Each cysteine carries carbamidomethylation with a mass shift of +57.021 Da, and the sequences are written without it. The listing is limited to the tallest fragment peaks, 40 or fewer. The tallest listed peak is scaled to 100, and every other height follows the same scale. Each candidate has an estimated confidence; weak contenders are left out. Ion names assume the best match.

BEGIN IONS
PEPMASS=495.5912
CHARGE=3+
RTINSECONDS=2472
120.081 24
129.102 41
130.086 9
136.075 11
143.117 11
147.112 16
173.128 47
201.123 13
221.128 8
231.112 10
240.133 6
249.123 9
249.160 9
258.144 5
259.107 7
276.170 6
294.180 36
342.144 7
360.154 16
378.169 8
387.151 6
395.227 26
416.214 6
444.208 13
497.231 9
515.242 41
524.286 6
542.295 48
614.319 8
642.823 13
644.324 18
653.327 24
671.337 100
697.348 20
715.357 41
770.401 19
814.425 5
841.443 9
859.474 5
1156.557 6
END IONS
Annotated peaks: 147.112 = y1 +K, 294.180 = y2 +F, 395.227 = y3 +T, 542.295 = y4 +F, 671.337 = y5 +E, 770.401 = y6 +V, 841.443 = y7 +A, 1156.557 = y10 +EGE, 642.823 = y11^2 +K, 201.123 = b2 +SL, 258.144 = b5^2 +KEG, 644.324 = b6 +E, 715.357 = b7 +A, 814.425 = b8 +V, 129.102 = y1-H2O, 130.086 = y1-NH3, 276.170 = y2-H2O, 524.286 = y4-H2O, 653.327 = y5-H2O, 697.348 = b7-H2O, 173.128 = a2, 221.128 = FT-CO internal, 231.112 = FT-H2O internal, 249.123 = FT internal, 387.151 = EGEA internal, 444.208 = KEGE internal, 120.081 = immonium F
Possible identities: {"SLKEGEAVEFTFK": "99%"}
Modifications: none
Molecular formula: C68H105N15O22
Mass error: -2.8 ppm
Share of listed intensity explained: 80%
Observed mass: 1483.752 Da

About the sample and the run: Sample species: Homo sapiens. The proteins were cleaved with trypsin. Fragmentation type: HCD.